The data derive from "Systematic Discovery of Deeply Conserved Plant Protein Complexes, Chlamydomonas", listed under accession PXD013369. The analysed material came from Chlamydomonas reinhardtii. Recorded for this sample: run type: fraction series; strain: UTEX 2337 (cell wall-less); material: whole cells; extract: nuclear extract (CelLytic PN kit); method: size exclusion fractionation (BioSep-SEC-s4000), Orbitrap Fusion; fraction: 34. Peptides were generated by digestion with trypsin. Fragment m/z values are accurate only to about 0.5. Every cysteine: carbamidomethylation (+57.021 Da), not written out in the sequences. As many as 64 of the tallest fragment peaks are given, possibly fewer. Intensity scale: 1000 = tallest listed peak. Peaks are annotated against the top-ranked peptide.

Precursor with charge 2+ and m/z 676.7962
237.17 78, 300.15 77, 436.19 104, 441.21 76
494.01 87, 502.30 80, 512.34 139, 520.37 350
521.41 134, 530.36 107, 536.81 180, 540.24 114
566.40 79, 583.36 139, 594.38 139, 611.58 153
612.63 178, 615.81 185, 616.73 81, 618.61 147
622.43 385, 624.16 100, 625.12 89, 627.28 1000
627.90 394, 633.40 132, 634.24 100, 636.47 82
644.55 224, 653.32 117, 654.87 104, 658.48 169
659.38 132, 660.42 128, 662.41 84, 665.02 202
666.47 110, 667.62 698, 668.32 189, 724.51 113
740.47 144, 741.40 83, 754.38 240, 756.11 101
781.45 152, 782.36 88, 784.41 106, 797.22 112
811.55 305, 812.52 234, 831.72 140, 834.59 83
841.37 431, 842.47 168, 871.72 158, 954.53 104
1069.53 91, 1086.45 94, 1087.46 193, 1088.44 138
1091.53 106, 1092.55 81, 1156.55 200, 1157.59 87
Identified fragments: y3 at 436.19 | b5 at 512.34 | y5 at 594.38 | y11²⁺ at 627.28 | precursor-H2O²⁺ at 667.62 | y6 at 754.38 | y7 at 841.37 | y7 iso1 at 842.47 | y8 at 954.53 | y9 at 1069.53 | y10 at 1156.55 | y10 iso1 at 1157.59
Peptide: VPSDLSCSATCR - secure, 99%
Modifications: only the fixed ones
Molecular formula: C52H89N17O21S2
Calculated monoisotopic mass: 1351.5860 Da
Precursor mass error: -6.0 ppm
Share of listed intensity explained: 31%
Backbone bonds with an ion: 8 of 11
Taxon: Chlamydomonas reinhardtii
Observed mass: 1351.578 Da
Order not shown by the fragments: S8-A9, T10-R12